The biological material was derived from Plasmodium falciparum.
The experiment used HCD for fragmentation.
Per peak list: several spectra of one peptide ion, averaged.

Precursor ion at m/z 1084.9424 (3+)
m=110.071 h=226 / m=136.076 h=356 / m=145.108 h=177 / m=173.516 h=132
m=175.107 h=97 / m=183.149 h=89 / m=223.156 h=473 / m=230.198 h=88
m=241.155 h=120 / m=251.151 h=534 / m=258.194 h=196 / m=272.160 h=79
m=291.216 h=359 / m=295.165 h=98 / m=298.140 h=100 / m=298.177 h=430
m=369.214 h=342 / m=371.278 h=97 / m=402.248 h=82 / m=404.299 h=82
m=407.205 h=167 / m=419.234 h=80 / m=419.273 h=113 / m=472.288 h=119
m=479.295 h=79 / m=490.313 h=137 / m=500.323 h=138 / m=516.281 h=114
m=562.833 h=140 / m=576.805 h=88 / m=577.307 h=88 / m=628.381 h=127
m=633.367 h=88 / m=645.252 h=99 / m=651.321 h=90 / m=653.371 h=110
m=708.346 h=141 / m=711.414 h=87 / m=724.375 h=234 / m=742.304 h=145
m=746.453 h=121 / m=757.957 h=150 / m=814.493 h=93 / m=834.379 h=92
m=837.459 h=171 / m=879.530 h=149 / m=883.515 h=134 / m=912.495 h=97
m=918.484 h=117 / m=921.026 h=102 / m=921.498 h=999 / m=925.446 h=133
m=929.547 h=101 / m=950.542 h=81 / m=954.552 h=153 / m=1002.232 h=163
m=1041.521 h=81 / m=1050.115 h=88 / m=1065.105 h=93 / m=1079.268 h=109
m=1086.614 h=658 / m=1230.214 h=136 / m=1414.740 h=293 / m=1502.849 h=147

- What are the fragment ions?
  291.216: y1 +K[+144.1021]
419.273: y2 +Q
490.313: y3 +A
653.371: y4 +Y
1041.521: y7 +C[+57.0215]DI
258.194: b1 +[+144.1021]-L
371.278: b2 +I
500.323: b3 +E
628.381: b4 +Q
757.957: b11 2+
814.493: b12 2+ +I
929.547: b14 2+ +ET
1050.115: b16 2+ +LQ
402.248: y2-NH3
711.414: b5-H2O
921.026: b14-NH3 2+
230.198: a1
1079.268: precursor-NH3 3+
136.076: immonium Y
145.108: tag ion

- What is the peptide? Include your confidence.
  - [+144.1021]-LIEQTITLDK[+144.1021]AIETLQLC[+57.0215]DIYAQK[+144.1021] (confidence 99%)

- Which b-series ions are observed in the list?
  b1, b2, b3, b4, b11, b12, b14 and b16.

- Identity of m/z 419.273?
  m/z: 419.273 | Ion: y2 | Description: the last 2 residues (QK), charge 1+

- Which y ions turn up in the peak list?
  y1, y2, y3, y4 and y7.